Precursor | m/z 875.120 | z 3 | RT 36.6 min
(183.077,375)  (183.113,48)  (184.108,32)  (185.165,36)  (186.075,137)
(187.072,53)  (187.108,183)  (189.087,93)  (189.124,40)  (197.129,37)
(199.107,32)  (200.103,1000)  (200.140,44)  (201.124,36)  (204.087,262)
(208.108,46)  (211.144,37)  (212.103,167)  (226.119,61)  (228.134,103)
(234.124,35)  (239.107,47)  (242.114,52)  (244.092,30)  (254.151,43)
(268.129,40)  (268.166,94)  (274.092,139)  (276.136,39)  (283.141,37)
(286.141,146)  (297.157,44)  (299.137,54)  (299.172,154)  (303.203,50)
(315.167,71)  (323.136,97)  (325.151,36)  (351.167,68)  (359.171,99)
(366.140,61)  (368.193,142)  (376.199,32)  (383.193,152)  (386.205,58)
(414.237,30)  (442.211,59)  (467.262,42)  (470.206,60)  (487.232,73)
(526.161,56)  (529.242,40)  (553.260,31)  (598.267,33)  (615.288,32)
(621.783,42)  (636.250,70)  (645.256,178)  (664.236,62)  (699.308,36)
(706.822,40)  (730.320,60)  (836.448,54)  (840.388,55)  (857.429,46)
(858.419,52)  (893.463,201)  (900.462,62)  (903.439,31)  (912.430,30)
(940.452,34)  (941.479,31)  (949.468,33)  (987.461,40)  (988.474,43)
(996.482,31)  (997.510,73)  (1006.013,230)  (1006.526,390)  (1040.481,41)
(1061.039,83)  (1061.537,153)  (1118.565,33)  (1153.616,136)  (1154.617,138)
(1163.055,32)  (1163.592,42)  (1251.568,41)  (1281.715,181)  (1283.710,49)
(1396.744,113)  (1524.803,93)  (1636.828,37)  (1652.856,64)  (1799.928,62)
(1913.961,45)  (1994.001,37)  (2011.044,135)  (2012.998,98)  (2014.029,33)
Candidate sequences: {"AQVSVQPNFQQDKFLGRWFSAGL": "confident, 99%"}
PTMs: none | Formula: C121H179N33O33 | Share of listed intensity explained: 54% | Bonds covered: 14 of 22 | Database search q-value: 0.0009 | Measured neutral mass: 2622.338 Da | Order not shown by the fragments: A1-Q2, V5-Q6, F14-L15, R17-A21, G22-L23
Ion assignments:
- y2, 189.124
- y7, 836.448
- y8, 893.463
- y10, 1153.616
- y11, 1281.715
- y12, 1396.744
- y13, 1524.803
- y14, 1652.856
- y15, 1799.928
- y15(2+), 900.462
- y16, 1913.961
- y17(2+), 1006.013
- b2, 200.103
- b3, 299.172
- b4, 386.205
- y17-NH3, 1994.001
- y17-NH3(2+), 997.510
- y18-H2O(2+), 1061.039
- y18-NH3(2+), 1061.537
- b2-NH3, 183.077
- b4-H2O, 368.193
- b5-H2O, 467.262
- b15-NH3(2+), 857.429
- internal PN-CO, 184.108
- internal VS, 187.108
- internal QV-CO, 200.140
- internal PN, 212.103
- internal QP, 226.119
- internal QV, 228.134
- internal QD, 244.092
- internal FQ, 276.136
- internal QVS-H2O, 297.157
- internal QVS, 315.167
- internal PNF, 359.171
- internal QVSV, 414.237
- internal QPNF, 487.232
- internal PNFQQ, 615.288
- internal PNFQQD, 730.320
- y10 isotope, 1154.617

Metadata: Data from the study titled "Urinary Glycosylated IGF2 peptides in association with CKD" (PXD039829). Derived from Homo sapiens. Sample details: material: urine; method: CE-MS/MS, Orbitrap Velos, positive mode, HCD. Keep in mind that nobody digested this sample with a protease before measuring it.